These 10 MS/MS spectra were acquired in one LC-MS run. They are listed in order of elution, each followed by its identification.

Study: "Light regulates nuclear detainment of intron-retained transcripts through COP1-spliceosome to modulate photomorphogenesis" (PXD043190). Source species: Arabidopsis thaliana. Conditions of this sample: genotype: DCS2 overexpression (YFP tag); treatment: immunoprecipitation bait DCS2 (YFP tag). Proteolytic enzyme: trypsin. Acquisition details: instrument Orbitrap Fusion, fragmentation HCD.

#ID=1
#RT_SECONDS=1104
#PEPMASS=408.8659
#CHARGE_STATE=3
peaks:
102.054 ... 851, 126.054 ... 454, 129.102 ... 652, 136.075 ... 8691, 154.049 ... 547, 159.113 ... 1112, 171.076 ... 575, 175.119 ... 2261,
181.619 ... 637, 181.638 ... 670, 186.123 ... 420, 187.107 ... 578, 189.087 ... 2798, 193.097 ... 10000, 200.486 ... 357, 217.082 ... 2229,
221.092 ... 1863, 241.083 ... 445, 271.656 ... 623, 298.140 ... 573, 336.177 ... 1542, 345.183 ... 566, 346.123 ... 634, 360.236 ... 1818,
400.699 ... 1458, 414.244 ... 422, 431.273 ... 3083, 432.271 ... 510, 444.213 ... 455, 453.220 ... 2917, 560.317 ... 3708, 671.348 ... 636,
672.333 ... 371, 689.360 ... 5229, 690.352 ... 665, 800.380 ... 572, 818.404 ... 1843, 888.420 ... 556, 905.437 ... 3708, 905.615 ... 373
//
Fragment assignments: 102.054 = immonium E; 136.075 = immonium Y; 159.113 = int. VS-CO; 175.119 = y1; 186.123 = int. GK; 187.107 = int. VS; 189.087 = int. SE-CO; 193.097 = a2; 217.082 = int. SE; 221.092 = b2; 271.656 = y5-H2O(2+); 336.177 = y6-H2O(2+); 345.183 = y6(2+); 346.123 = int. SEE; 360.236 = y3; 400.699 = y7-H2O(2+); 414.244 = y4-NH3; 431.273 = y4; 444.213 = y8-H2O(2+); 453.220 = y8(2+); 560.317 = y5; 671.348 = y6-H2O; 672.333 = y6-NH3; 689.360 = y6; 800.380 = y7-H2O; 818.404 = y7; 905.437 = y8
Interpretation: GYVSEEEAGKR
Chance of being right: 99%
Other contenders: none

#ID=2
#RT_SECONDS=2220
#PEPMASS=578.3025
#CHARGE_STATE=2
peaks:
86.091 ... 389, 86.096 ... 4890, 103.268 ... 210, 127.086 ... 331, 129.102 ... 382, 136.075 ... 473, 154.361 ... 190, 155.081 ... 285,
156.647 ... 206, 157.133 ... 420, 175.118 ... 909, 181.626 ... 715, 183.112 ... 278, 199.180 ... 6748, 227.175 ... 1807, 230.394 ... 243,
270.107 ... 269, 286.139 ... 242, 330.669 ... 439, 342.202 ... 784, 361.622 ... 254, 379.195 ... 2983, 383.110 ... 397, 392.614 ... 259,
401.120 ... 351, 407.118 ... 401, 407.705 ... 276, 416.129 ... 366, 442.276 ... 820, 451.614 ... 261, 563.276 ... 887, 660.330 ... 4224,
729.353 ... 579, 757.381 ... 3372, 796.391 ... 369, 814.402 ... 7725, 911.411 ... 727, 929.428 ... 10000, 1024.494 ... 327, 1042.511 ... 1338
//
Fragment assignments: 86.096 = immonium L/I; 127.086 = int. GP-CO; 155.081 = int. GP; 175.118 = y1; 199.180 = a2; 227.175 = b2; 270.107 = int. DGP; 286.139 = int. LDG; 330.669 = y6(2+); 342.202 = b3; 379.195 = y7(2+); 407.705 = y8(2+); 563.276 = y5; 660.330 = y6; 757.381 = y7; 796.391 = y8-H2O; 814.402 = y8; 911.411 = y9-H2O; 929.428 = y9; 1024.494 = y10-H2O; 1042.511 = y10
Interpretation: ILDGPPGTTER
Chance of being right: 99%
Other contenders: none

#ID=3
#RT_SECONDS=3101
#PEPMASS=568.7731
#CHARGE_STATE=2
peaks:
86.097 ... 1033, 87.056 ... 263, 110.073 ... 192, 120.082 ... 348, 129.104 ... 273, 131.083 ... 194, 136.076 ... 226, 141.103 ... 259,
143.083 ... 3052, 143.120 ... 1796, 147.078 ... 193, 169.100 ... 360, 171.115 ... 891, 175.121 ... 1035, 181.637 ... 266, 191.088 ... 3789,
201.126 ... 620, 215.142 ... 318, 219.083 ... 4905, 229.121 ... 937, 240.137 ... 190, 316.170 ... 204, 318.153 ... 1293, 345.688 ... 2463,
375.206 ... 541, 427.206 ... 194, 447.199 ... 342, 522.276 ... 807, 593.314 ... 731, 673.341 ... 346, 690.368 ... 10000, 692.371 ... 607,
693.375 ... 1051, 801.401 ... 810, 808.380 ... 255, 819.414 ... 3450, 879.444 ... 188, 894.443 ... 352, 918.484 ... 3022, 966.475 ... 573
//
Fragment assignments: 120.082 = immonium F; 141.103 = int. PA-CO; 169.100 = int. PA; 175.121 = y1; 191.088 = a2; 201.126 = int. VE-CO; 219.083 = b2; 229.121 = int. VE; 316.170 = int. PAF; 318.153 = b3; 345.688 = y6(2+); 375.206 = y3; 447.199 = b4; 522.276 = y4; 593.314 = y5; 673.341 = y6-NH3; 690.368 = y6; 801.401 = y7-H2O; 819.414 = y7; 918.484 = y8
Interpretation: SMVEPAFAER
Chance of being right: 99%
Other contenders: none

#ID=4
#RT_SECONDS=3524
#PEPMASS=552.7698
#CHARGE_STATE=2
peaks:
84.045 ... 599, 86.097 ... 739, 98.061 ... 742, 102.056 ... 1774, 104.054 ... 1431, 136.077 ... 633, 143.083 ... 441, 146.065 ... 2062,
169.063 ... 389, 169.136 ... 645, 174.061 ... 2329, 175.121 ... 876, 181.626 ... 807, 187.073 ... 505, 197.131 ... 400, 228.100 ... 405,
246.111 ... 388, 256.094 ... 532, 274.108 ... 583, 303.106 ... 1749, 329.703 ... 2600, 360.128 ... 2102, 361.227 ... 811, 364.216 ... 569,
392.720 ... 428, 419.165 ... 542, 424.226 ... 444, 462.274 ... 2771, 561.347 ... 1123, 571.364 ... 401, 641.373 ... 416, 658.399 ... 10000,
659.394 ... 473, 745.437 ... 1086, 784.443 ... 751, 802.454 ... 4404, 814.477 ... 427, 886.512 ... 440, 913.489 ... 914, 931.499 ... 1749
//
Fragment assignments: 84.045 = immonium E-H2O; 102.056 = immonium E; 104.054 = immonium M; 146.065 = a1; 169.063 = int. EG-H2O; 169.136 = int. PV-CO; 174.061 = b1; 175.121 = y1; 187.073 = int. EG; 197.131 = int. PV; 256.094 = int. EGS-H2O; 274.108 = int. EGS; 303.106 = b2; 329.703 = y6(2+); 360.128 = b3; 361.227 = y3; 364.216 = y7-H2O(2+); 462.274 = y4; 561.347 = y5; 641.373 = y6-NH3; 658.399 = y6; 745.437 = y7; 784.443 = y8-H2O; 802.454 = y8; 913.489 = y9-H2O; 931.499 = y9
Interpretation: (+42.01)-MEGSPVTSVR
Chance of being right: 99%
Other contenders: none

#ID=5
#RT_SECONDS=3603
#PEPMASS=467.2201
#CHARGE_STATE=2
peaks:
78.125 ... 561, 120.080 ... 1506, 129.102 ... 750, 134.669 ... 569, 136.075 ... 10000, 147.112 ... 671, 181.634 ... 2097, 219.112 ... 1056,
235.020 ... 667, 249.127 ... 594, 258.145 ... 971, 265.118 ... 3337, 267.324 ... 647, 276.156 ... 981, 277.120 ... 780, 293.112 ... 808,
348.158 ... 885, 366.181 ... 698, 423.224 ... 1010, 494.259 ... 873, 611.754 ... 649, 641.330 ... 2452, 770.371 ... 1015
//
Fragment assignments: 120.080 = immonium F; 129.102 = y1-H2O; 136.075 = immonium Y; 147.112 = y1; 219.112 = int. FA; 258.145 = y2-H2O; 265.118 = a2; 276.156 = y2; 277.120 = int. EF; 293.112 = b2; 366.181 = int. FAF; 423.224 = y3; 494.259 = y4; 641.330 = y5; 770.371 = y6
Interpretation: YEFAFEK
Chance of being right: 99%
Other contenders: none

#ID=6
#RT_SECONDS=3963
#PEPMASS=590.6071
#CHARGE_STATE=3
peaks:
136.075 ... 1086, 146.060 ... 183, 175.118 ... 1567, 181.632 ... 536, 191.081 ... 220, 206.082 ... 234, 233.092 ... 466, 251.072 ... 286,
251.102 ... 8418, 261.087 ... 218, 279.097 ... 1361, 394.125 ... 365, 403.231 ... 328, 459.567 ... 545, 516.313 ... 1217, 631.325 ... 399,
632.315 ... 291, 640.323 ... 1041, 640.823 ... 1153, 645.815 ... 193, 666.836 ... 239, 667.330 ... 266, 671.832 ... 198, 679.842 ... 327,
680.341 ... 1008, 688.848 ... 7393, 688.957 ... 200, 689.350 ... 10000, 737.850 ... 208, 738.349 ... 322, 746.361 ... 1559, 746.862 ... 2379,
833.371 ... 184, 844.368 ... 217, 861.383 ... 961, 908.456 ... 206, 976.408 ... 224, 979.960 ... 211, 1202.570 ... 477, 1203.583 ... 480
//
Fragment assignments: 136.075 = immonium Y; 175.118 = y1; 251.102 = a2; 261.087 = b2-H2O; 279.097 = b2; 394.125 = b3; 403.231 = y3; 459.567 = y11(3+); 516.313 = y4; 631.325 = y10-H2O(2+); 632.315 = int. PTNRY; 640.323 = y10(2+); 640.823 = y10(2+)+i; 679.842 = y11-H2O(2+); 680.341 = y11-NH3(2+); 688.848 = y11(2+); 689.350 = y11(2+)+i; 737.850 = y12-NH3(2+); 738.349 = y12-NH3(2+)+i; 746.361 = y12(2+); 746.862 = y12(2+)+i; 844.368 = b7-H2O; 908.456 = y7
Interpretation: DYDPTNRYNDLLDR
Chance of being right: 99%
Other contenders: none

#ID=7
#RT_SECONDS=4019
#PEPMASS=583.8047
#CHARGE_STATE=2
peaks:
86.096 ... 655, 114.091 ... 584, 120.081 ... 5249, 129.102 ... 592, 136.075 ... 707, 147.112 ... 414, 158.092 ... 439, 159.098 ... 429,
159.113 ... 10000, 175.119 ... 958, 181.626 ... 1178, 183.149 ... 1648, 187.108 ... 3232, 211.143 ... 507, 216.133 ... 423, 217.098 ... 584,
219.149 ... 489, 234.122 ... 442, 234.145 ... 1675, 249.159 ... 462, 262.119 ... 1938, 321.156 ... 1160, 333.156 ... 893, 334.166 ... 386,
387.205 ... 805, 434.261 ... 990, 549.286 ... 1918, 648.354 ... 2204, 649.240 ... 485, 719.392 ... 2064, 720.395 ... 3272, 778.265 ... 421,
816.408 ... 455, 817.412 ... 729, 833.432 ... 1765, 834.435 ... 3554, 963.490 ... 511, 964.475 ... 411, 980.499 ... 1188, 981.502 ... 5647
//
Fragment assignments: 86.096 = immonium L/I; 120.081 = immonium F; 129.102 = y1-H2O; 147.112 = y1; 159.113 = a2; 187.108 = b2; 216.133 = y2-H2O; 234.122 = int. FN-CO; 234.145 = y2; 262.119 = int. FN; 333.156 = int. FNA; 434.261 = y4; 549.286 = y5; 648.354 = y6; 719.392 = y7; 816.408 = y8-NH3; 833.432 = y8; 980.499 = y9
Interpretation: SVFNAVDSISK
Chance of being right: 99%
Other contenders: none

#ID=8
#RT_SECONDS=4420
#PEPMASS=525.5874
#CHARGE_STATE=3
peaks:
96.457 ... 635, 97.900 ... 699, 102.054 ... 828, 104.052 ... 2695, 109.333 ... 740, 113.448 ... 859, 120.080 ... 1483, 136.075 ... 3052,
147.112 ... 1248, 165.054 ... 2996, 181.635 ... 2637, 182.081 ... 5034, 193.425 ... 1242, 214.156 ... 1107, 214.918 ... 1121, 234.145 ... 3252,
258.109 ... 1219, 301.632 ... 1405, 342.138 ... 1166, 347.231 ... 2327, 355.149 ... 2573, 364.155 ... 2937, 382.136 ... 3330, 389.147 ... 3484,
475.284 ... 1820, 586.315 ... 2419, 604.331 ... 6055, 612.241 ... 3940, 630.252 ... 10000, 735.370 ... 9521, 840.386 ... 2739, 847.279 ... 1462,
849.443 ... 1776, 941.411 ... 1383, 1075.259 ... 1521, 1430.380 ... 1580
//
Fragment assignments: 102.054 = immonium E; 104.052 = immonium M; 120.080 = immonium F; 147.112 = y1; 234.145 = y2; 258.109 = int. EQ; 347.231 = y3; 355.149 = b6-H2O(2+); 364.155 = b6(2+); 382.136 = b3; 389.147 = int. MEQ; 475.284 = y4; 586.315 = y5-H2O; 604.331 = y5; 612.241 = b5-H2O; 630.252 = b5; 735.370 = y6; 840.386 = b7
Interpretation: DEHFTPLMEQISK
Chance of being right: 99%
Other contenders: none

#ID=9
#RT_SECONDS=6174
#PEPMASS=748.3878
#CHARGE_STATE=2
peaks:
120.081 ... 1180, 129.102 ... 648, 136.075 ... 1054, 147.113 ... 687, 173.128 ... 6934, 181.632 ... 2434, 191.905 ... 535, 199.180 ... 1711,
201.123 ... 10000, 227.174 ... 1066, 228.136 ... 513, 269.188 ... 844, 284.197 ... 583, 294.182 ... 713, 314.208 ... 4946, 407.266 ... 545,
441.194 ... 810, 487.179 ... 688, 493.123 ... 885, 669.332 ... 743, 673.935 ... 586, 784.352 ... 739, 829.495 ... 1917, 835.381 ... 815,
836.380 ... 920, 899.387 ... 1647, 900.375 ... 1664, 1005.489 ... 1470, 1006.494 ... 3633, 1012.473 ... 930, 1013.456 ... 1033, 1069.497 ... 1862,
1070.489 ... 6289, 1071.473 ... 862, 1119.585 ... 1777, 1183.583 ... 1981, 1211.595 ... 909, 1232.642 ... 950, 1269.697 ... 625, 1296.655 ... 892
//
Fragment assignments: 120.081 = immonium F; 129.102 = y1-H2O; 147.113 = y1; 173.128 = a2; 199.180 = int. LL-CO; 201.123 = b2; 227.174 = int. LL; 284.197 = int. LLG; 294.182 = y2; 314.208 = b3; 407.266 = y3; 441.194 = y7-H2O(2+); 493.123 = int. DDM(+15.99)D; 669.332 = y5; 784.352 = y6; 835.381 = y7-CH4SO; 899.387 = y7; 1005.489 = y9-CH4SO; 1012.473 = y8; 1069.497 = y9
Interpretation: TVLLGIDDM(+15.99)DIFK
Chance of being right: 99%
Other contenders: none

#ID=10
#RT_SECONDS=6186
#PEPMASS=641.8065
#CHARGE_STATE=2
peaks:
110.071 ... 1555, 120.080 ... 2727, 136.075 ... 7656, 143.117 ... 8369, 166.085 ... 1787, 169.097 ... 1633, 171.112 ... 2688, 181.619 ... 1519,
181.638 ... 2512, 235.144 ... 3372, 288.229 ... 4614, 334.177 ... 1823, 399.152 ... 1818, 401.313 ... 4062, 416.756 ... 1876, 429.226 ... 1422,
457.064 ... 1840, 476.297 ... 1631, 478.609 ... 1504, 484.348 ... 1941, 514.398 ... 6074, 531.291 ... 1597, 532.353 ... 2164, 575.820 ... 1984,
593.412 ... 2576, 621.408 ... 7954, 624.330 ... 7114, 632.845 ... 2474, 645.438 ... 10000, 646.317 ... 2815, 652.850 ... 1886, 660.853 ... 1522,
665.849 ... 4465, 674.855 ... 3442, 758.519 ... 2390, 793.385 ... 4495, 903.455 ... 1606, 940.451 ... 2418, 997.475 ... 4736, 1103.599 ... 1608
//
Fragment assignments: 120.080 = immonium F; 531.291 = y5; 646.317 = y6; 793.385 = y7; 940.451 = y8; 997.475 = y9
Interpretation: DGLGFFDELGGR
Chance of being right: 90%
Other contenders: none